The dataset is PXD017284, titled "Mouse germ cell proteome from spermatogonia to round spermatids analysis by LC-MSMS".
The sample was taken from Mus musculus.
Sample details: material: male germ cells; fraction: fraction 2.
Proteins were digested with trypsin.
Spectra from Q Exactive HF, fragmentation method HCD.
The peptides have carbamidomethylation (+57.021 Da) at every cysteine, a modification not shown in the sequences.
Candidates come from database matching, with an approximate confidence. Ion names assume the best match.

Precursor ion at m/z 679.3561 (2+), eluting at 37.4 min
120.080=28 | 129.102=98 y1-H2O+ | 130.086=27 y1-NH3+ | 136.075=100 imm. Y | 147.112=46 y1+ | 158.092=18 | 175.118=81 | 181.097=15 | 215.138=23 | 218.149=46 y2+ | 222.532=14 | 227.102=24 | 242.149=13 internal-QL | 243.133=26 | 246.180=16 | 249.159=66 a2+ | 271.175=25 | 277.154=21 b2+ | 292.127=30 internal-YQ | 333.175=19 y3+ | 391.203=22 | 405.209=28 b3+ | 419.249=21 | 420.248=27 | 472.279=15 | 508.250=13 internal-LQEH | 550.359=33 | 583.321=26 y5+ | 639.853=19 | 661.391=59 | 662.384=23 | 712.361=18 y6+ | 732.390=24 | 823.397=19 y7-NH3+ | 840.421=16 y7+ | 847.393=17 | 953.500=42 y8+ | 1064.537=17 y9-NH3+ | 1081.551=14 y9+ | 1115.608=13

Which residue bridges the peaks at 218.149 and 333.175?
The match is aspartate (D): gap 115.026, residue mass 115.027.

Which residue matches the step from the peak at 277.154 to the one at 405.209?
The gap amounts to 128.055; the matching residue is glutamine (Q) at residue mass 128.059.

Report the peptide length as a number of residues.
It has 11 residues.

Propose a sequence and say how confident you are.
- IYQLQEHIDAK - 99%

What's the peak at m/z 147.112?
m/z: 147.112 | Ion: y1+ | Description: the last residue (K), charge 1+